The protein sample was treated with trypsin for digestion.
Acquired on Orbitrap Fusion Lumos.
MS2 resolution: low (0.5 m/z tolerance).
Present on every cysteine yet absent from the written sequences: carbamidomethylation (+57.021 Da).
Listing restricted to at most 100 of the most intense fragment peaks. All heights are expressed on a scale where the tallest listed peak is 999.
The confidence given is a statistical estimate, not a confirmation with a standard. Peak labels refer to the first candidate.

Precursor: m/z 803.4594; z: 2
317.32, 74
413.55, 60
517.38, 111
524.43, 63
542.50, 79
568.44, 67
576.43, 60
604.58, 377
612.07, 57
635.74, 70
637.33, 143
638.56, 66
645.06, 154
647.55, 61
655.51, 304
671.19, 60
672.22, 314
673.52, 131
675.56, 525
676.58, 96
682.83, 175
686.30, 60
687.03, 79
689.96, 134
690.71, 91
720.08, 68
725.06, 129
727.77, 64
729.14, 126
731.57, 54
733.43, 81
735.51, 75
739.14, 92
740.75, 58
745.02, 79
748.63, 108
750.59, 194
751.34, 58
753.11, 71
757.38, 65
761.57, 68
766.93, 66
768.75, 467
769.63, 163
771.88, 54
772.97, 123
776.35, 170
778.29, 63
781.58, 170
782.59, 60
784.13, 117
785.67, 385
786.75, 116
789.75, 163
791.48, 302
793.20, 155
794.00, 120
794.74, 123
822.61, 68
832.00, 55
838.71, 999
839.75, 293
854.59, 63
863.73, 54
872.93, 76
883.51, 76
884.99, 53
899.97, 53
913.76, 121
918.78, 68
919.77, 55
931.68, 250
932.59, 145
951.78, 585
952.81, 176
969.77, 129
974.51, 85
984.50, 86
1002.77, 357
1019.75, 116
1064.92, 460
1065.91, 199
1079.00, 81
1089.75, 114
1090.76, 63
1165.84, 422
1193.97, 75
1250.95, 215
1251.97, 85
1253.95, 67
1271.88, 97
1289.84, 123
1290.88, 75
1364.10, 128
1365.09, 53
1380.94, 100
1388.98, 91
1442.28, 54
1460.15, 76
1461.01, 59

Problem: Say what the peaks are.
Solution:
* 317.32 = y3
* 604.58 = y6
* 675.56 = y7
* 838.71 = y8
* 951.78 = y9
* 1064.92 = y10
* 1193.97 = y11
* 1250.95 = y12
* 1364.10 = y13
* 682.83 = y13²⁺
* 739.14 = y14²⁺
* 413.55 = b4
* 542.50 = b5
* 655.51 = b6
* 768.75 = b7
* 931.68 = b8
* 1002.77 = b9
* 1089.75 = b10
* 1289.84 = b12
* 1388.98 = b13
* 524.43 = b5-H2O
* 750.59 = b7-H2O
* 913.76 = b8-H2O
* 1271.88 = b12-H2O
* 740.75 = a7
* 794.74 = precursor-H2O²⁺
* 676.58 = y7 iso1
* 769.63 = b7 iso1
* 839.75 = y8 iso1
* 932.59 = b8 iso1
* 952.81 = y9 iso1
* 1065.91 = y10 iso1
* 1090.76 = b10 iso1
* 1251.97 = y12 iso1
* 1290.88 = b12 iso1
* 1365.09 = y13 iso1

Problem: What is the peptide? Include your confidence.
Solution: EILGELLYASTVVAK
Estimated probability: 99%
Next best: none found

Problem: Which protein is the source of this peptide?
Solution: HIT domain-containing protein (SELMODRAFT_121527, D8SNZ8), residues 87 to 101 (not unique: other genes encoding it, 1).